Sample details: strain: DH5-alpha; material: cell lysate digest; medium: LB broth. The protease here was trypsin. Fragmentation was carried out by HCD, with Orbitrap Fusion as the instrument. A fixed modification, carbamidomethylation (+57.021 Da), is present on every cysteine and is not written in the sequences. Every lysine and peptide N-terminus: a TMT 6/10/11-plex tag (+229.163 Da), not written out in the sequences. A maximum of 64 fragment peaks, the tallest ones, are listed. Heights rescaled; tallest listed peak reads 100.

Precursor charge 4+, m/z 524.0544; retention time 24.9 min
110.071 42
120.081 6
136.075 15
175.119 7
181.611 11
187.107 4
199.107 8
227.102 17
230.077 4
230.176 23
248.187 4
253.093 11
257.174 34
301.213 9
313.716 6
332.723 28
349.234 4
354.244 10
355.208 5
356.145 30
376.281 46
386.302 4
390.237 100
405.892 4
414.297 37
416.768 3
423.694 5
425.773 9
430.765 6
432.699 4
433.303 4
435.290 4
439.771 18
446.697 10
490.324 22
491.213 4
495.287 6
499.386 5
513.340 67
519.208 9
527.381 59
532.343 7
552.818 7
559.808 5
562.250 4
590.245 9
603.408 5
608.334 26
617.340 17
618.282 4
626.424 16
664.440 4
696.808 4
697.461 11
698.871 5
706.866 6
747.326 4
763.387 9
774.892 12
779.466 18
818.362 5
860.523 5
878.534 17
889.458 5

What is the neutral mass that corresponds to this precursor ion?
The value is 2092.188 Da, the product of (m/z − 1.00728) and 4.

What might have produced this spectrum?
ALIHDVPEEYAIHK
Confidence: high
Competing matches: n/a

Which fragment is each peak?
- b(5)++, 390.237
- y(2), 513.340
- b(3), 527.381
- y(1), 376.281
- imm H, 110.071
- b(2), 414.297
- y(2)++, 257.174
- int. PEE, 356.145
- b(4)++, 332.723
- y(8)++, 608.334
- b(6)++, 439.771
- b(5), 779.466
- int. PE, 227.102
- b(6), 878.534
- b(9)++, 617.340
- y(3), 626.424
- imm Y, 136.075
- int. HD, 253.093
- y(4), 697.461
- b(1), 301.213
- int. PE-CO, 199.107
- b(8)++, 552.818
- y(6)++, 495.287
- y(5)++, 430.765
- y(3)++, 313.716
- y(10)-NH3++, 706.866
- a(3), 499.386
- y(7)++, 559.808
- y(5), 860.523
- b(10)++, 698.871
- a(2), 386.302
- y(8)+++, 405.892
- b(4), 664.440
- y(4)++, 349.234

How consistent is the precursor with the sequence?
Calculated m/z 524.0503 implies an error of +7.7 ppm.

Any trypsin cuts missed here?
Zero missed sites.